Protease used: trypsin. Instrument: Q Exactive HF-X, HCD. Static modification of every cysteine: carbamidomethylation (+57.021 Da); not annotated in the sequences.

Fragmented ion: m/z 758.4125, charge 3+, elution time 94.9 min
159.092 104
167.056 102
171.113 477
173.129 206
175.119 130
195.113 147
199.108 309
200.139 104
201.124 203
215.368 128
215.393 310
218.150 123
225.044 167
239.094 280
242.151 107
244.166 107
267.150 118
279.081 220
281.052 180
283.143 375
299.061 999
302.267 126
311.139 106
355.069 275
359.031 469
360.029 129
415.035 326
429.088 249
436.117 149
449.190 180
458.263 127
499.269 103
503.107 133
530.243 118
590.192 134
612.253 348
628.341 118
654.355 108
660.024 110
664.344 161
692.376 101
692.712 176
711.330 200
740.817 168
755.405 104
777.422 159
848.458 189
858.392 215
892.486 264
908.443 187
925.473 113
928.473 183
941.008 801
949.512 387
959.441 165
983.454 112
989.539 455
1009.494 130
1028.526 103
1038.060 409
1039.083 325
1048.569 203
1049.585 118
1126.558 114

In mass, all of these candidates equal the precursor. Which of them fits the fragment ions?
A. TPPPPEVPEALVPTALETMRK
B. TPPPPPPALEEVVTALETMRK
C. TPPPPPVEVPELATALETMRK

TPPPPPPALEEVVTALETMRK (B). b and y ion matches: 9 for A, 12 for B and 9 for C.

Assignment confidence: very high
Peak annotations: a2 (171.113), b2 (199.108), y18^3 (660.024), y5 (664.344), y19^3 (692.376), y19^3 M+1 (692.712), b8 (755.405), y6 (777.422), y7 (848.458), y16^2 (892.486), y17^2 (941.008), y8 (949.512), y18^2 (989.539), y19^2 (1038.060), y9 (1048.569), b11 (1126.558)